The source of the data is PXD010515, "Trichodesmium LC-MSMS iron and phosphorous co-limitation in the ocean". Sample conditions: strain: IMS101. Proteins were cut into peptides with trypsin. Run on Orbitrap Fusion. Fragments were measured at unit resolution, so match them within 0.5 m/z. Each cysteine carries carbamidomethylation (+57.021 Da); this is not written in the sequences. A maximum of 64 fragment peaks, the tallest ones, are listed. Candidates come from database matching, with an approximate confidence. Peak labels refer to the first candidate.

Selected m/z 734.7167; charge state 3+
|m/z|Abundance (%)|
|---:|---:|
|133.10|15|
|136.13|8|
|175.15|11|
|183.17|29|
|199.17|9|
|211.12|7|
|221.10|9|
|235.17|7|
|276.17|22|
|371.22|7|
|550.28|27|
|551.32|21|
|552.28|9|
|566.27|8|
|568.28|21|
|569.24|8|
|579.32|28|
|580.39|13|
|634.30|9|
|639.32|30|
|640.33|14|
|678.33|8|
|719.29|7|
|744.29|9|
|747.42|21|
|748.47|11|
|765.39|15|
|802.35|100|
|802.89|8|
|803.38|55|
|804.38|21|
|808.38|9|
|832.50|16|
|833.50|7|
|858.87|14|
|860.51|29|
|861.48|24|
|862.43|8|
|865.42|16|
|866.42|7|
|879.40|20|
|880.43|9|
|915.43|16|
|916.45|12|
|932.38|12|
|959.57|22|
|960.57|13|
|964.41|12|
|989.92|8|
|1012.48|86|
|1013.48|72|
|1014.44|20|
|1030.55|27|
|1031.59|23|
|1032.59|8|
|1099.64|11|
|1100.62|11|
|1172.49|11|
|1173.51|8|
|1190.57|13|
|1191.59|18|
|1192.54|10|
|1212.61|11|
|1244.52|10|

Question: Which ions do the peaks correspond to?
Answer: y6 (802.35); y8 (1012.48); y5 (639.32); b8 (860.51); b5 (579.32); b10 (1030.55); y4-H2O (550.28); b9 (959.57); y2 (276.17); y4 (568.28); b7 (747.42); y7 (915.43); a8 (832.50); y5 M+1 (640.33); b5 M+1 (580.39); b11 (1190.57); b9 M+1 (960.57); y7 M+1 (916.45); b7 M+1 (748.47); y9 (1172.49); y1 (175.15); a2 (199.17); y9 M+1 (1173.51); y4 M+1 (569.24); immonium Y (136.13)

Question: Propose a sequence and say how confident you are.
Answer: LLSQHPAIVACPIYAYETR (prob. 99%)

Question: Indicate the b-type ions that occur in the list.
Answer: b5, b7, b8, b9, b10 and b11.

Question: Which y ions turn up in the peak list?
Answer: y1, y2, y4, y5, y6, y7, y8 and y9.

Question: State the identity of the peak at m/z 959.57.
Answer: m/z 959.57 corresponds to b9, i.e. the first 9 residues (LLSQHPAIV), charge 1+.

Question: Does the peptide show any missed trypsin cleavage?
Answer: The peptide contains none.